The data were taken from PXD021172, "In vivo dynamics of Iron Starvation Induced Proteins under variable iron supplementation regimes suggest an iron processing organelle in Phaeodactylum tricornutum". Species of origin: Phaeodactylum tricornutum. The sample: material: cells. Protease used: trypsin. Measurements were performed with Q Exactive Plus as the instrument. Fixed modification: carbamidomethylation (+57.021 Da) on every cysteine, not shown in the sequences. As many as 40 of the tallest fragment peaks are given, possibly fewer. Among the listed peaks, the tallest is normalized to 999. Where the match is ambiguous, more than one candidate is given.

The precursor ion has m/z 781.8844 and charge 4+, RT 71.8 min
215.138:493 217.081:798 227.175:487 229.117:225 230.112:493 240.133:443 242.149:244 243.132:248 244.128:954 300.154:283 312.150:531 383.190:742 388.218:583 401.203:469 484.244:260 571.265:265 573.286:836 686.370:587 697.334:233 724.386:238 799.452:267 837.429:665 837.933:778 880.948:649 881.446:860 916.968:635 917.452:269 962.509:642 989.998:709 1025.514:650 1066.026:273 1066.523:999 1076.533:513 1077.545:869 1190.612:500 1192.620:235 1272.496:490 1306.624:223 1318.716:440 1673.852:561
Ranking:
- ALDTIEDDTTAFASPEEKIDYLLNFHR	99%
Mods: none; Theoretical neutral mass: 3123.5037 Da; Precursor error: +1.5 ppm; From protein: Squalene synthase (PTTT1_LOCUS10173, A0A8J9SQZ5); Protein's organism: Phaeodactylum tricornutum; Measured neutral mass: 3123.508 Da
Peaks accounted for: internal-TI = 215.138, internal-DT = 217.081, internal-LL = 227.175, internal-LD = 229.117, internal-IE = 243.132, b3 = 300.154, b4-H2O = 383.190, b4 = 401.203, y4 = 573.286, y5 = 686.370, y11^2+ = 724.386, y6 = 799.452, y13^2+ = 837.429, y13^2+ 13C = 837.933, y14^2+ = 880.948, y14^2+ 13C = 881.446, y7 = 962.509, y16^2+ = 989.998, y17^2+ = 1025.514, y8 = 1077.545, y9 = 1190.612, y10 = 1318.716, y13 = 1673.852